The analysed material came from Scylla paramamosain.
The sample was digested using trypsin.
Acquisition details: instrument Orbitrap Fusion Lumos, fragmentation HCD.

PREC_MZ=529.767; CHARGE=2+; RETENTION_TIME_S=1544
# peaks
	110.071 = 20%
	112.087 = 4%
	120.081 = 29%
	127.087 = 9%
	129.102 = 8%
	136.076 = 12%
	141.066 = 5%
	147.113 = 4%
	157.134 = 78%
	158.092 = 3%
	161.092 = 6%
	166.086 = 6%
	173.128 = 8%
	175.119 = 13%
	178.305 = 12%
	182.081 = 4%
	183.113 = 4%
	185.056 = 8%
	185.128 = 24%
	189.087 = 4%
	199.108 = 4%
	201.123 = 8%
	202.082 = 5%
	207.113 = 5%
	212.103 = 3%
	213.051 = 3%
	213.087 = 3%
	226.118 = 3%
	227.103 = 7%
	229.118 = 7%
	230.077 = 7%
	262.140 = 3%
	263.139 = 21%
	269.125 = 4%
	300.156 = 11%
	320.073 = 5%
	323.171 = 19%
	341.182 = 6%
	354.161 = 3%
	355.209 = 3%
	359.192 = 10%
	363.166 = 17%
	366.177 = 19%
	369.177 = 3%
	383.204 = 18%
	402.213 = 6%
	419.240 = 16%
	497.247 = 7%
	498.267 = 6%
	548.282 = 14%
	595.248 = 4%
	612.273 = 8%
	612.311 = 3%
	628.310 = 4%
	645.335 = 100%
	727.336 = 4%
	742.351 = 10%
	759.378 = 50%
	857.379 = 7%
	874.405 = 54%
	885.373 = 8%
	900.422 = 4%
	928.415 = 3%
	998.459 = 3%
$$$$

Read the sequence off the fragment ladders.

The precursor at m/z 529.767 with charge 2+ has a neutral mass of 1057.519 Da.

y series (read from the C-terminus; start 19.018, water plus a proton):
y1 166.086: +147.068 = F
y2 263.139: +97.053 = P
y3 419.240: +156.101 = R
y4 548.282: +129.042 = E
y5 645.335: +97.053 = P
y6 759.378: +114.043 = N
y7 874.405: +115.027 = D
Subtracting the last y ion from MH+: 184.12 = maybe A + L/I; order not shown

Here is the b series, read from the N-terminus and starting from a proton (1.007):
b2 185.128: +184.121 = maybe A + L/I; order not shown
b3 300.156: +115.028 = D

What the steps support is <184.121>DNPERPF; they leave the rest open.

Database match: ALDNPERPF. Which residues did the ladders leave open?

184.121 Da is AL, whose residues add up to 184.121.
The whole peptide comes to 1057.519 Da, against 1057.519 measured.

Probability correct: 0.99
Matched peaks:
* 645.335 = y5+
* 157.134 = a2+
* 874.405 = y7+
* 759.378 = y6+
* 120.081 = imm(F)
* 185.128 = b2+
* 263.139 = y2+
* 323.171 = y5++
* 383.204 = int(PER)
* 419.240 = y3+
* 548.282 = y4+
* 300.156 = b3+
* 742.351 = y6-NH3+
* 201.123 = int(LD-CO)
* 229.118 = int(LD)
* 230.077 = int(DN)
* 497.247 = int(NPER)
* 227.103 = int(PE)
* 857.379 = y7-NH3+
* 402.213 = y3-NH3+
* 166.086 = y1+
* 202.082 = int(DN-CO)
* 199.108 = int(PE-CO)
* 112.087 = imm(R-NH3)
* 628.310 = y5-NH3+
* 212.103 = int(NP)